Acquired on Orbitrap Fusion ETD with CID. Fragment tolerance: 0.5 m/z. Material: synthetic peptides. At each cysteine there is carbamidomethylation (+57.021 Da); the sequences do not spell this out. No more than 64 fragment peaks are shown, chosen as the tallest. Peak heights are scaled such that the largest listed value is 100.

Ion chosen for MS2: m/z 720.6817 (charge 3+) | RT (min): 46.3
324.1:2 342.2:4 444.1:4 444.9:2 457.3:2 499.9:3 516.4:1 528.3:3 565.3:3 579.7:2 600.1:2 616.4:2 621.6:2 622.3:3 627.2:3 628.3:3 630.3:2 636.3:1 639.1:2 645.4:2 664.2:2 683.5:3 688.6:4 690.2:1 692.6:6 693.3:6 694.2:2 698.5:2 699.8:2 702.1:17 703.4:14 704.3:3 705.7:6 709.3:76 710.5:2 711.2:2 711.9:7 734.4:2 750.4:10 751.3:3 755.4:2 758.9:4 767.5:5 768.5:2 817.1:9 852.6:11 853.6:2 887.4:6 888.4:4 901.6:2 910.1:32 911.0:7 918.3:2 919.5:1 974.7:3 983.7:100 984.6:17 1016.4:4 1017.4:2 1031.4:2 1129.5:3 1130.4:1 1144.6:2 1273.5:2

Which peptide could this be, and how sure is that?
GHFDAVQYLLEHGASCLSR - almost certain

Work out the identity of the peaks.
m/z 983.7: y(17)^2
m/z 910.1: y(16)^2
m/z 702.1: y(18)^3
m/z 703.4: y(12)^2
m/z 852.6: y(15)^2
m/z 750.4: y(7)
m/z 817.1: y(14)^2
m/z 693.3: y(6)
m/z 887.4: y(8)
m/z 767.5: y(13)^2
m/z 444.1: y(8)^2
m/z 342.2: b(3)
m/z 1016.4: y(9)
m/z 888.4: y(8) 13C
m/z 622.3: y(5)
m/z 627.2: b(6)
m/z 751.3: y(7) 13C
m/z 528.3: b(5)
m/z 565.3: y(10)^2
m/z 1129.5: y(10)
m/z 1273.5: b(11)
m/z 324.1: b(3)-H2O
m/z 1017.4: y(9) 13C
m/z 457.3: b(4)
m/z 1031.4: b(9)
m/z 755.4: b(7)
m/z 1144.6: b(10)
m/z 694.2: y(6) 13C
m/z 1130.4: y(10) 13C

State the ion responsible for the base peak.
You are looking at y(17)^2 at m/z 983.7, which corresponds to the last 17 residues (FDAVQYLLEHGASCLSR), charge 2+.